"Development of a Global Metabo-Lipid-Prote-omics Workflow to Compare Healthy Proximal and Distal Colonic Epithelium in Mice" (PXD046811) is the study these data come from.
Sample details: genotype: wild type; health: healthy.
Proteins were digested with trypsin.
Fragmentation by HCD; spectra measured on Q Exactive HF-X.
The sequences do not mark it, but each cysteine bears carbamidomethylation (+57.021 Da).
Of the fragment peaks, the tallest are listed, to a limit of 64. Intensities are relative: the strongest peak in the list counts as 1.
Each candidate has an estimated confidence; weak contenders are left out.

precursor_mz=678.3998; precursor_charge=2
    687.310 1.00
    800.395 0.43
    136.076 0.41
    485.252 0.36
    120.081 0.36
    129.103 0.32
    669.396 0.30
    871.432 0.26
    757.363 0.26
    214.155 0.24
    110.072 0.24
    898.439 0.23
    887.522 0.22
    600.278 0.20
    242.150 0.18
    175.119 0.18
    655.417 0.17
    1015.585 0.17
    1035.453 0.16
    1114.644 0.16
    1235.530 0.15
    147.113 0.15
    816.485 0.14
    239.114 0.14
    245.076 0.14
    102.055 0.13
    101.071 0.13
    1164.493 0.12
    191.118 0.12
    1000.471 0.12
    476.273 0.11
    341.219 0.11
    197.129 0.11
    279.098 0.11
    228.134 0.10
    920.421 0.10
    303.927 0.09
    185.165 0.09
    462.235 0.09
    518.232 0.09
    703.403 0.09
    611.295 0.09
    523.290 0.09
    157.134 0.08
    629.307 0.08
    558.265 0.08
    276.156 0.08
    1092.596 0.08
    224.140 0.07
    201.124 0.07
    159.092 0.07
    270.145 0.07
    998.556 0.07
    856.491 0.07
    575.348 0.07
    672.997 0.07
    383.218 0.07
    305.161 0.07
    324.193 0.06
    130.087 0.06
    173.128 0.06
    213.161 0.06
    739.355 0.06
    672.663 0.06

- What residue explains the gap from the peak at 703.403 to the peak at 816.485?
  Observed difference: 113.082. Matching residue: leucine or isoleucine (L/I). Residue mass: 113.084.

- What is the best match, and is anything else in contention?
  QLVQALQVSLEK
Assignment confidence: 99%

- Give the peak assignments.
  129.103 = y1-H2O; 669.396 = parent-H2O++; 214.155 = a2; 887.522 = y8; 242.150 = b2; 1015.585 = y9; 1114.644 = y10; 147.113 = y1; 816.485 = y7; 102.055 = Imm-E; 101.071 = a1; 476.273 = y4; 341.219 = b3; 703.403 = y6; 523.290 = b5-NH3; 276.156 = y2; 224.140 = b2-H2O; 998.556 = y9-NH3; 324.193 = b3-NH3; 130.087 = y1-NH3
Probable second peptide in the scan: AFTHTAQYDEAISDYFR, 3+, precursor 678.98. Ions: 175.119 = y1; 485.252 = y3; 558.265 = b5; 600.278 = y4; 629.307 = b6; 687.310 = y5; 757.363 = b7; 800.395 = y6; 871.432 = y7; 1000.471 = y8; 1035.453 = b9; 1164.493 = b10; 1235.530 = b11